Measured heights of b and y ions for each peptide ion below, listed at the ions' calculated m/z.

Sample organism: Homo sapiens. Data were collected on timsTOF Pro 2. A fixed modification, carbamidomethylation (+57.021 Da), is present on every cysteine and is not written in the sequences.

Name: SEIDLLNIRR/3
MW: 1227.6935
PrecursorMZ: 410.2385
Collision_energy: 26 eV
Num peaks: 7
336.219 626 y5^2
392.761 360 y6^2
450.275 999 y7^2
506.817 186 y8^2
558.347 186 y4
571.338 306 y9^2
671.431 519 y5

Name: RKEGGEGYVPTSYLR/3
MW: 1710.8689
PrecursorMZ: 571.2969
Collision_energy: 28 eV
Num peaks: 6
368.703 999 y6^2
488.746 860 b9^2
538.298 619 y4
736.399 139 y6
877.416 278 b8
976.485 126 b9

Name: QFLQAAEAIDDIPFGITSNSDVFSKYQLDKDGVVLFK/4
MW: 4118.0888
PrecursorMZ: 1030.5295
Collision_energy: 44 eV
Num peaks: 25
276.134 307 b2
294.181 999 y2
389.218 692 b3
389.229 907 y7^2
407.265 876 y3
506.334 953 y4
517.277 815 b4
588.314 584 b5
631.361 400 y11^2
659.351 384 b6
662.424 169 y6
788.394 400 b7
859.431 753 b8
905.545 323 y8
972.515 338 b9
1145.092 400 y20^2
1195.616 507 y21^2
1202.569 323 b11
1252.158 584 y22^2
1280.668 768 y23^2
1315.653 184 b12
1354.203 307 y24^2
1402.729 722 y25^2
1424.778 230 y12
1516.784 353 y27^2

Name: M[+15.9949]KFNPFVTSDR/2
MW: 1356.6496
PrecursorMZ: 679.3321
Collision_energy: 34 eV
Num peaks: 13
276.138 442 b2
377.178 770 y3
423.206 999 b3
478.226 360 y4
537.249 770 b4
577.294 180 y5
634.302 164 b5
724.362 180 y6
821.415 901 y7
935.458 802 y8
1082.526 377 y9
1183.545 262 b10
1210.621 164 y10

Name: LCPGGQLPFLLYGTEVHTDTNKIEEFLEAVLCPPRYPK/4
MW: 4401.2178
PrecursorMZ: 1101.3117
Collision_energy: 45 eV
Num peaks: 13
274.122 999 b2
600.832 529 y10^2
613.276 979 b6
726.360 196 b7
757.436 196 y6
917.466 901 y7
992.503 431 b18^2
1030.550 196 y8
1102.083 196 y18^2
1329.173 803 y22^2
1378.707 490 y23^2
1493.753 392 y25^2
1522.263 803 y26^2

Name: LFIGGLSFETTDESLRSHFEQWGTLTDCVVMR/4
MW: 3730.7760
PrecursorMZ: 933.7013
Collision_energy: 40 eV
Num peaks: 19
261.160 884 b2
306.159 253 y2
374.244 620 b3
405.228 838 y3
488.287 402 b5
504.296 287 y4
664.327 471 y5
779.354 276 y6
871.405 539 y14^2
880.402 999 y7
939.935 126 y15^2
993.486 115 y8
1061.501 321 y17^2
1134.053 241 b20^2
1151.555 689 y10
1291.122 632 b22^2
1319.632 149 b23^2
1337.634 115 y11
1384.642 126 y23^2

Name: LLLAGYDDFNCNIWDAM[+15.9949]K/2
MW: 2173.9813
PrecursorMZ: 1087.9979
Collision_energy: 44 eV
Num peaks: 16
227.175 238 b2
340.259 579 b3
365.185 148 y3
411.297 999 b4
468.318 568 b5
480.212 624 y4
666.292 250 y5
746.408 443 b7
779.376 295 y6
893.419 148 y7
1008.504 307 b9
1122.547 352 b10
1167.492 295 y9
1314.561 114 y10
1396.620 125 b12
1509.704 454 b13

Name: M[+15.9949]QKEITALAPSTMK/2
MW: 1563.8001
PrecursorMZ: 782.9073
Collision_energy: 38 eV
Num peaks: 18
276.101 359 b2
379.201 197 y3
404.196 90 b3
466.233 84 y4
533.239 275 b4
563.286 999 y5
634.323 443 y6
646.323 233 b5
747.371 144 b6
747.407 168 y7
818.408 251 b7
818.444 317 y8
919.492 269 y9
931.492 78 b8
1002.529 347 b9
1032.576 72 y10
1161.618 191 y11
1289.713 144 y12

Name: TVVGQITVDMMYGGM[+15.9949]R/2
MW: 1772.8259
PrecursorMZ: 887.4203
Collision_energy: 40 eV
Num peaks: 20
201.123 946 b2
300.192 440 b3
357.213 333 b4
379.176 746 y3
436.197 893 y4
485.272 666 b5
598.356 133 b6
599.261 746 y5
699.404 719 b7
730.301 999 y6
861.342 559 y7
913.499 146 b9
976.369 733 y8
1044.539 813 b10
1075.437 866 y9
1176.485 906 y10
1289.569 653 y11
1417.627 400 y12
1474.649 533 y13
1573.717 386 y14